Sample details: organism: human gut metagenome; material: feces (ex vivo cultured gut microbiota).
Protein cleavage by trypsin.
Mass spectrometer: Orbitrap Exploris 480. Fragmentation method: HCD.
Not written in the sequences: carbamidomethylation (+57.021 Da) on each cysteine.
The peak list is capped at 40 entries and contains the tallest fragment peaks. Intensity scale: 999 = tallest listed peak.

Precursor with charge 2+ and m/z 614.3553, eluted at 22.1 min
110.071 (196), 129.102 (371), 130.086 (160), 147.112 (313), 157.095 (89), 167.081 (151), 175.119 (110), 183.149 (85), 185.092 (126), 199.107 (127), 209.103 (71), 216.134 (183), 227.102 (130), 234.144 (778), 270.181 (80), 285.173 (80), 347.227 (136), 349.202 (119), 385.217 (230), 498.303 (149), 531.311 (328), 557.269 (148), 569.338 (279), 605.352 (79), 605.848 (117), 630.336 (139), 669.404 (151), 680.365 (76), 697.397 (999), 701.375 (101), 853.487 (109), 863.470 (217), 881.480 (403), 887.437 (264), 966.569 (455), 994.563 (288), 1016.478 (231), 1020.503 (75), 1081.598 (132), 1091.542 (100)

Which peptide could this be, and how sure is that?
RIDIAQPSISK
P(correct): 99%

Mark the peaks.
m/z 697.397: b6
m/z 234.144: y2
m/z 966.569: a9
m/z 881.480: b8
m/z 129.102: y1-H2O
m/z 531.311: y5
m/z 147.112: y1
m/z 994.563: b9
m/z 569.338: b5
m/z 385.217: b3
m/z 863.470: b8-H2O
m/z 216.134: y2-H2O
m/z 130.086: y1-NH3
m/z 167.081: internal-PS-H2O
m/z 669.404: a6
m/z 498.303: b4
m/z 347.227: y3
m/z 1081.598: b10
m/z 185.092: internal-PS
m/z 349.202: b6²⁺
m/z 605.848: parent-H2O²⁺ isotope
m/z 853.487: a8
m/z 157.095: internal-PS-CO
m/z 285.173: b5²⁺
m/z 605.352: parent-H2O²⁺
m/z 680.365: b6-NH3

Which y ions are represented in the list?
y1, y2, y3 and y5.